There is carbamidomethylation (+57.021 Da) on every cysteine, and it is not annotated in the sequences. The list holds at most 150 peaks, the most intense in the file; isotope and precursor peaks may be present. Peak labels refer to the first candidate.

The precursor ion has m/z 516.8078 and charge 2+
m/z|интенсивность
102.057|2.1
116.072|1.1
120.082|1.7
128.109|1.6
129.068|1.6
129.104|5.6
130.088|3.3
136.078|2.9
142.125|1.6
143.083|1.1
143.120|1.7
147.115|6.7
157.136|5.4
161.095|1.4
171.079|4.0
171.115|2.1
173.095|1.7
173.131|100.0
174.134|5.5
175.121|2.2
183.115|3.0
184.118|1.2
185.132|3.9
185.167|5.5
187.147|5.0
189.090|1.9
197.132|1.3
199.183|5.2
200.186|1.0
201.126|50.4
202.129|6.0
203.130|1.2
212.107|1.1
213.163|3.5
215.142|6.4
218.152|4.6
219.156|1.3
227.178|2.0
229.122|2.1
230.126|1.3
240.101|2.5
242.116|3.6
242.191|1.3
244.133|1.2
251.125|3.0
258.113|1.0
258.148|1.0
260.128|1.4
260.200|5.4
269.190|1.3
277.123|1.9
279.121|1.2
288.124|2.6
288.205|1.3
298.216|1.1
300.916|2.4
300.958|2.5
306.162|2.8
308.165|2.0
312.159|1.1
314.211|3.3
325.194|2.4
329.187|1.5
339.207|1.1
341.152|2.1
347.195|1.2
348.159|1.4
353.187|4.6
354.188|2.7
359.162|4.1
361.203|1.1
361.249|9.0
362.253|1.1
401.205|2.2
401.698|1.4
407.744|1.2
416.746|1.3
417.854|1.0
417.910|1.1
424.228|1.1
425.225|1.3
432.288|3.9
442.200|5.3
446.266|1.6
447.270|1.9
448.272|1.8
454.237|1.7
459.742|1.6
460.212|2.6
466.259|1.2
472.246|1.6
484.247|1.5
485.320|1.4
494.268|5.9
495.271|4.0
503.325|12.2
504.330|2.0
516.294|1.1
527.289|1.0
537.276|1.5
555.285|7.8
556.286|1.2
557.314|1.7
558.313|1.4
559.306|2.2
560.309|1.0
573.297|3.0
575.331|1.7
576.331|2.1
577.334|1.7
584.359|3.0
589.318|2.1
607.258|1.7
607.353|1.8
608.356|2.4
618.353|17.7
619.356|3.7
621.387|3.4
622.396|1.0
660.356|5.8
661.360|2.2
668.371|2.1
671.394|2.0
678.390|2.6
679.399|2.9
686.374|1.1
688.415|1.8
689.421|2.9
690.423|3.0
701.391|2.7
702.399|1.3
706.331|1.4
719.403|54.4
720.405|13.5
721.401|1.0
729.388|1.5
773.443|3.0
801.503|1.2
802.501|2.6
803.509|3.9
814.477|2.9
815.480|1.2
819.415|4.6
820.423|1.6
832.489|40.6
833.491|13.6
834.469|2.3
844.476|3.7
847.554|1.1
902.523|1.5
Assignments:
- y1, 147.12
- y2, 260.20
- y3, 361.25
- y4, 432.29
- y5, 503.33
- y6, 618.35
- y7, 719.40
- y8, 832.49
- y8^2+, 416.75
- b2, 201.13
- b3, 314.21
- y1-H2O, 129.10
- y1-NH3, 130.09
- y2-H2O, 242.19
- y7-H2O, 701.39
- y8-H2O, 814.48
- y8-H2O^2+, 407.74
- b2-H2O, 183.12
- a2, 173.13
- internal-AA, 143.08
- internal-AT, 173.10
- internal-IT-CO, 187.15
- internal-IT-H2O, 197.13
- internal-LI-CO, 199.18
- internal-IT, 215.14
- internal-LI, 227.18
- internal-AAT, 244.13
- internal-DAA, 258.11
- internal-TDA, 288.12
- internal-TDAA, 359.16
- internal-ITDA, 401.21
- a2 iso1, 174.13
- internal-LI-CO iso1, 200.19
- b2 iso1, 202.13
- y3 iso1, 362.25
- y5 iso1, 504.33
- y6 iso1, 619.36
- y7-H2O iso1, 702.40
- y7 iso1, 720.41
- y8-H2O iso1, 815.48
- y8 iso1, 833.49
Candidates, best first:
#1 SLITDAATLK | 0.99
Formula: C45H81N11O16
Calculated monoisotopic mass: 1031.5863 Da
Share of listed intensity explained: 63%
Bond coverage: 8 of 9
Source protein: Putative competence-damage inducible protein (cinA, A0AAW9JPA7)
Residues whose order the peaks leave open: S1-L2

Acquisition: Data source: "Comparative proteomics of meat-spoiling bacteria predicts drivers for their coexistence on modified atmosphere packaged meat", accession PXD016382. Recorded for this sample: material: bacterial cells; medium: meat simulation medium; time: exponential growth phase. Digest: trypsin. Spectra were recorded on Q Exactive HF-X using HCD fragmentation.